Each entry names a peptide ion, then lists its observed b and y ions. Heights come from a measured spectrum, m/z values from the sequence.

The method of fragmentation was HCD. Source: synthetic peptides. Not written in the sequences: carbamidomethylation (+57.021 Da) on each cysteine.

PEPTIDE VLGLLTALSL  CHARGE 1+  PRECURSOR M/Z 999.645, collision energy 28
213.1598 | 0.080 [b2]; 219.1339 | 0.070 [y2]; 270.1812 | 0.260 [b3]; 332.2180 | 0.100 [y3]; 383.2653 | 0.660 [b4]; 403.2551 | 0.030 [y4];
496.3493 | 0.320 [b5]; 504.3028 | 0.130 [y5]; 597.3970 | 0.200 [b6]; 617.3868 | 0.080 [y6]; 668.4341 | 1.000 [b7]; 781.5182 | 0.300 [b8];
787.4924 | 0.020 [y8]; 868.5502 | 0.140 [b9]

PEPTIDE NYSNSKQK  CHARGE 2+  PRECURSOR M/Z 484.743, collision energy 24
147.1128 | 0.100 [y1]; 275.1714 | 0.040 [y2]; 278.1135 | 0.280 [b2]; 346.1903 | 0.040 [y6^2]; 365.1456 | 0.040 [b3]; 403.2664 | 0.020 [y3];
427.7220 | 0.320 [y7^2]; 490.2984 | 0.050 [y4]; 566.2205 | 0.010 [b5]; 604.3413 | 0.130 [y5]; 691.3734 | 1.000 [y6]; 694.3155 | 0.020 [b6];
822.3741 | 0.050 [b7]; 854.4366 | 0.060 [y7]

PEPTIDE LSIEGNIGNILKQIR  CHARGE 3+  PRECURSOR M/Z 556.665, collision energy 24
175.1190 | 0.010 [y1]; 201.1234 | 0.270 [b2]; 314.2074 | 0.020 [b3]; 416.2616 | 0.030 [y3]; 443.2500 | 0.050 [b4]; 471.2982 | 0.060 [y8^2];
527.8402 | 0.040 [y9^2]; 544.3566 | 0.020 [y4]; 584.8617 | 0.060 [y10^2]; 613.3724 | 0.780 [y11^2]; 657.4406 | 0.030 [y5]; 677.8937 | 1.000 [y12^2];
734.4357 | 0.820 [y13^2]; 777.9517 | 0.670 [y14^2]; 941.5891 | 0.030 [y8]

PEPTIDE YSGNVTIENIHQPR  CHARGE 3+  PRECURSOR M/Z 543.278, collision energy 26
175.1190 | 0.010 [y1]; 251.1026 | 0.270 [b2]; 269.1483 | 0.020 [y4^2]; 272.1717 | 0.200 [y2]; 308.1241 | 0.020 [b3]; 382.7117 | 0.030 [y6^2];
400.2303 | 0.130 [y3]; 422.1670 | 0.050 [b4]; 447.2330 | 0.080 [y7^2]; 503.7751 | 0.180 [y8^2]; 521.2354 | 0.060 [b5]; 537.2892 | 0.280 [y4];
554.2989 | 0.730 [y9^2]; 603.8331 | 0.260 [y10^2]; 650.3733 | 0.040 [y5]; 660.8546 | 0.130 [y11^2]; 689.3653 | 1.000 [y12^2]; 732.8813 | 0.870 [y13^2];
764.4162 | 0.100 [y6]; 893.4588 | 0.170 [y7]; 1006.5428 | 0.060 [y8]; 1107.5906 | 0.120 [y9]

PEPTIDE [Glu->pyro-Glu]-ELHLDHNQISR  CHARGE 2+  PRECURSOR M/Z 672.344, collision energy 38
175.1190 | 0.160 [y1]; 262.1510 | 0.110 [y2]; 362.1823 | 1.000 [b3]; 375.2350 | 0.070 [y3]; 377.7014 | 0.040 [y6^2]; 421.2012 | 0.030 [b7^2];
435.2148 | 0.020 [y7^2]; 475.2664 | 0.090 [b4]; 485.2305 | 0.040 [b8^2]; 491.7569 | 0.040 [y8^2]; 503.2936 | 0.090 [y4]; 560.2863 | 0.130 [y9^2];
590.2933 | 0.220 [b5]; 617.3365 | 0.210 [y5]; 727.3522 | 0.040 [b6]; 754.3954 | 0.560 [y6]; 841.3951 | 0.050 [b7]; 869.4224 | 0.460 [y7];
969.4537 | 0.040 [b8]; 982.5065 | 0.280 [y8]; 1082.5377 | 0.010 [b9]

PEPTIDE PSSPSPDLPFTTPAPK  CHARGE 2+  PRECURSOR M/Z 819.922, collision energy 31
147.1128 | 0.110 [y1]; 185.0921 | 0.480 [b2]; 244.1656 | 0.610 [y2]; 272.1241 | 0.350 [b3]; 315.2027 | 0.030 [y3]; 369.1768 | 0.040 [b4];
412.2554 | 0.470 [y4]; 456.2089 | 0.150 [b5]; 486.2816 | 0.030 [y9^2]; 513.3031 | 0.150 [y5]; 592.3215 | 0.320 [y11^2]; 614.3508 | 0.080 [y6];
635.8375 | 0.040 [y12^2]; 668.2886 | 0.100 [b7]; 684.3639 | 0.200 [y13^2]; 727.8799 | 0.180 [y14^2]; 761.4192 | 0.050 [y7]; 781.3727 | 0.110 [b8];
858.4720 | 1.000 [y8]; 971.5560 | 0.320 [y9]; 1025.4939 | 0.040 [b10]; 1086.5830 | 0.100 [y10]; 1183.6357 | 0.680 [y11]; 1270.6677 | 0.170 [y12];
1367.7206 | 0.460 [y13]; 1395.6791 | 0.040 [b14]; 1454.7526 | 0.060 [y14]; 1541.7845 | 0.100 [y15]

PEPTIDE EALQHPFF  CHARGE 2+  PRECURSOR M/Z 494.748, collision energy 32
166.0863 | 0.870 [y1]; 201.0870 | 0.330 [b2]; 313.1547 | 0.280 [y2]; 394.7081 | 0.090 [y6^2]; 410.2074 | 1.000 [y3]; 547.2664 | 0.260 [y4];
675.3250 | 0.230 [y5]; 788.4090 | 0.260 [y6]

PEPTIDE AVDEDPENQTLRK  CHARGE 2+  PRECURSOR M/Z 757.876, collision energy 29
147.1128 | 0.030 [y1]; 171.1128 | 0.160 [b2]; 286.1397 | 0.180 [b3]; 303.2139 | 0.060 [y2]; 415.1823 | 0.060 [b4]; 493.2749 | 0.530 [y8^2];
517.3456 | 0.080 [y4]; 530.2093 | 0.150 [b5]; 550.7884 | 0.100 [y9^2]; 615.3097 | 0.090 [y10^2]; 645.4042 | 0.070 [y5]; 672.8231 | 0.240 [y11^2];
722.3574 | 0.030 [y12^2]; 759.4471 | 0.140 [y6]; 888.4897 | 0.060 [y7]; 985.5425 | 1.000 [y8]; 1100.5695 | 0.160 [y9]; 1229.6121 | 0.080 [y10];
1344.6390 | 0.240 [y11]

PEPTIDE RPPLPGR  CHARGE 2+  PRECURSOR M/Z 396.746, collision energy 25
175.1190 | 0.190 [y1]; 254.1611 | 0.070 [b2]; 318.6950 | 0.330 [y6^2]; 329.1932 | 0.070 [y3]; 464.2980 | 0.270 [b4]; 539.3300 | 0.240 [y5];
618.3722 | 0.220 [b6]; 636.3828 | 1.000 [y6]

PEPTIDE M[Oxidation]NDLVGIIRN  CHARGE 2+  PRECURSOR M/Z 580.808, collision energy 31
133.0608 | 0.140 [y1]; 262.0856 | 0.250 [b2]; 289.1619 | 0.110 [y2]; 377.1125 | 0.540 [b3]; 402.2459 | 0.280 [y3]; 490.1966 | 0.260 [b4];
515.3300 | 0.070 [y4]; 572.3515 | 1.000 [y5]; 589.2650 | 0.070 [b5]; 671.4199 | 0.650 [y6]; 759.3705 | 0.030 [b7]; 784.5040 | 0.280 [y7];
899.5309 | 0.250 [y8]; 1013.5738 | 0.080 [y9]

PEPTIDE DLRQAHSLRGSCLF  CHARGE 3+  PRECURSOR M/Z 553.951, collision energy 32
166.0863 | 0.750 [y1]; 229.1183 | 0.100 [b2]; 279.1703 | 0.070 [y2]; 361.1906 | 0.100 [b6^2]; 385.2194 | 0.020 [b3]; 404.7067 | 0.040 [b7^2];
513.2780 | 0.020 [b4]; 539.2993 | 0.060 [b9^2]; 574.2875 | 0.020 [y10^2]; 584.3151 | 0.110 [b5]; 611.3260 | 0.080 [b11^2]; 691.3413 | 1.000 [b12^2];
716.3673 | 0.080 [y12^2]; 739.3556 | 0.060 [y6]; 747.8834 | 0.460 [b13^2]; 852.4396 | 0.040 [y7]; 939.4717 | 0.110 [y8]

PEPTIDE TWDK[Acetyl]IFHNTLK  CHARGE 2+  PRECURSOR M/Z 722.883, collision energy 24
147.1128 | 0.250 [y1]; 260.1969 | 0.070 [y2]; 288.1343 | 0.450 [b2]; 361.2445 | 0.050 [y3]; 403.1612 | 0.190 [b3]; 475.2875 | 0.320 [y4];
521.8058 | 0.200 [y8^2]; 573.2667 | 0.400 [b4]; 579.3193 | 0.850 [y9^2]; 593.2880 | 0.140 [b9^2]; 612.3464 | 0.360 [y5]; 672.3589 | 0.490 [y10^2];
686.3508 | 0.230 [b5]; 759.4148 | 0.890 [y6]; 833.4192 | 0.060 [b6]; 872.4988 | 0.490 [y7]; 970.4781 | 0.190 [b7]; 1042.6044 | 0.260 [y8];
1157.6313 | 1.000 [y9]; 1185.5687 | 0.190 [b9]; 1298.6528 | 0.420 [b10]

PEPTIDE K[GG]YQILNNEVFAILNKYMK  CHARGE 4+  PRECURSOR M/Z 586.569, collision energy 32
136.0744 | 0.130 [imm Y]; 147.1128 | 0.180 [y1]; 267.6372 | 0.040 [b3^2]; 278.1533 | 0.100 [y2]; 398.7229 | 0.050 [y6^2]; 406.2085 | 0.250 [b2];
441.2166 | 0.120 [y3]; 490.7835 | 0.100 [y8^2]; 534.2671 | 0.740 [b3]; 564.3177 | 0.430 [y9^2]; 569.3116 | 0.050 [y4]; 613.8519 | 0.340 [y10^2];
647.3511 | 1.000 [b4]; 678.3732 | 0.110 [y11^2]; 683.3545 | 0.240 [y5]; 735.3947 | 0.170 [y12^2]; 760.4352 | 0.200 [b5]; 792.4161 | 0.340 [y13^2];
796.4386 | 0.420 [y6]; 848.9582 | 0.110 [y14^2]; 874.4781 | 0.090 [b6]; 909.5226 | 0.290 [y7]; 980.5598 | 0.360 [y8]; 1127.6282 | 0.440 [y9];
1226.6965 | 0.110 [y10]

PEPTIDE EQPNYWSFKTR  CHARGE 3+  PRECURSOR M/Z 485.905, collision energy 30
175.1190 | 0.050 [y1]; 258.1085 | 0.110 [b2]; 276.1666 | 0.090 [y2]; 319.6847 | 0.050 [y5^2]; 404.2616 | 0.080 [y3]; 412.7243 | 0.110 [y6^2];
494.2560 | 0.180 [y7^2]; 551.2775 | 0.220 [y8^2]; 599.8038 | 1.000 [y9^2]; 638.3621 | 0.380 [y5]; 824.4413 | 0.320 [y6]; 987.5047 | 0.290 [y7];
1101.5476 | 0.160 [y8]